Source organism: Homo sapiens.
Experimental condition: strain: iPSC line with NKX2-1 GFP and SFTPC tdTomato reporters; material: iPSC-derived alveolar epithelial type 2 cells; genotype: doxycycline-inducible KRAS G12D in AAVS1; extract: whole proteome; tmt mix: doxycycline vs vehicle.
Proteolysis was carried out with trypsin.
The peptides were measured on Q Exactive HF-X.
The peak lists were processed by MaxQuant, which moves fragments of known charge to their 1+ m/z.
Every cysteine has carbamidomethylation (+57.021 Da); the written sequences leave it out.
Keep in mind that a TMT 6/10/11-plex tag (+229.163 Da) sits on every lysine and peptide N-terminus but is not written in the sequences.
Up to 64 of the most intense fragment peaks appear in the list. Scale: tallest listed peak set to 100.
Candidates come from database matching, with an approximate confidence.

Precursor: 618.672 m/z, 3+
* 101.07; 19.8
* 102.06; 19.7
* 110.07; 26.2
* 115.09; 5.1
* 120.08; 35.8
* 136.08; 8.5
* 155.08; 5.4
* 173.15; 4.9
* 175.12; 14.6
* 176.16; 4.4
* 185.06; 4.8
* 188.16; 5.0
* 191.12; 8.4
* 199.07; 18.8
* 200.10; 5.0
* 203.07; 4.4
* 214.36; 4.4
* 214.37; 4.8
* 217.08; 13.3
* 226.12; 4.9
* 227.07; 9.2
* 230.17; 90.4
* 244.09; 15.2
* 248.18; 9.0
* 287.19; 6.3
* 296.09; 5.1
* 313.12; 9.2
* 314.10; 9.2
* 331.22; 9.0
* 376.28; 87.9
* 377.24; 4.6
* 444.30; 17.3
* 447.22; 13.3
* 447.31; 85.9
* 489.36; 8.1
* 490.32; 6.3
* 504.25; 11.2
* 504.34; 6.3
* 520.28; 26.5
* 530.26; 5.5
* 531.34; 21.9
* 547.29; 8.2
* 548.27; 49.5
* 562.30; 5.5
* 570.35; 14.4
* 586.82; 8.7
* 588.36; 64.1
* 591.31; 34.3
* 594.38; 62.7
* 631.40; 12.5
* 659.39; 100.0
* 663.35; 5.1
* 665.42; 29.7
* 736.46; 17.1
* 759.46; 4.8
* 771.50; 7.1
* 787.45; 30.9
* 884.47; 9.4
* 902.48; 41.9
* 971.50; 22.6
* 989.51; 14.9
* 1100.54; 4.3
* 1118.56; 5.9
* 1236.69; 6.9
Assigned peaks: 101.07 is immonium Q | 102.06 is immonium E | 120.08 is immonium F | 185.06 is int DS-H2O | 199.07 is int SE-H2O | 200.10 is int AQ | 203.07 is int DS | 217.08 is int SE | 230.17 is tag ion | 244.09 is int QD | 331.22 is b(1) | 376.28 is y(1) | 444.30 is b(2) | 447.31 is y(2) | 531.34 is b(3) | 570.35 is b(4)-H2O | 588.36 is b(4) | 594.38 is y(3) | 631.40 is a(5) | 659.39 is b(5) | 665.42 is y(4) | 736.46 is y(5) | 759.46 is a(6) | 787.45 is b(6) | 884.47 is b(7)-H2O | 902.48 is b(7) | 971.50 is b(8)-H2O | 989.51 is b(8) | 1100.54 is b(9)-H2O | 1118.56 is b(9)
Putative peptide: TLSGAQDSEAAFAK (almost certain, 99%)
Mods: only the fixed ones | Elemental formula: C75[13C]8H134N18[15N]2O27 | Intensity explained: 72% | Order taken from the database: none